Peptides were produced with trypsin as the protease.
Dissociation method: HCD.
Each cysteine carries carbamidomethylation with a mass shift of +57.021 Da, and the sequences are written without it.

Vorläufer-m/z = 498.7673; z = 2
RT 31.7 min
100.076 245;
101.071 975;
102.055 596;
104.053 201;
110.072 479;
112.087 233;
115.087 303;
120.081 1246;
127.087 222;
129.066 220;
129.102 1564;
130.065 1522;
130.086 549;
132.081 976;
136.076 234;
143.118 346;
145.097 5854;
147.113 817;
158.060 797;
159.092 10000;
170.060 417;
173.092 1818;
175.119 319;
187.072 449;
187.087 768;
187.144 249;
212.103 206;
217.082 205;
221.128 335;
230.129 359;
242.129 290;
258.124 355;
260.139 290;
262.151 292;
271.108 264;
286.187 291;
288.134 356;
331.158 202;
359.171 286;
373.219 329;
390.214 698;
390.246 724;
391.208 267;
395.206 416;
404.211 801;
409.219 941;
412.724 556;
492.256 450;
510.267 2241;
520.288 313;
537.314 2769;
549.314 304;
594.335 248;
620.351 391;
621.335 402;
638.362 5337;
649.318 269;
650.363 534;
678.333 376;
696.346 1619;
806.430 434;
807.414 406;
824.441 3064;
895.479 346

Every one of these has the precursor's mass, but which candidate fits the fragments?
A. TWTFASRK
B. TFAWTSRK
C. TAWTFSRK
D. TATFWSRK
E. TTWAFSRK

(C)
Matched b and y ions: 4 for A, 3 for B, 9 for C, 6 for D and 4 for E.

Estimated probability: 99%
Assignments:
- 112.087: imm(R-NH3)
- 120.081: imm(F)
- 129.102: y1-H2O
- 130.086: y1-NH3
- 145.097: a2
- 147.113: y1
- 159.092: imm(W)
- 173.092: b2
- 230.129: AW-CO internal
- 258.124: AW internal
- 260.139: WT-CO internal
- 286.187: y2-NH3
- 288.134: WT internal
- 359.171: b3
- 373.219: y3-NH3
- 390.246: y3
- 391.208: FSR internal
- 404.211: y6-NH3++
- 412.724: y6++
- 492.256: TFSR internal
- 520.288: y4-NH3
- 537.314: y4
- 620.351: y5-H2O
- 621.335: y5-NH3
- 638.362: y5
- 806.430: y6-H2O
- 807.414: y6-NH3
- 824.441: y6
- 895.479: y7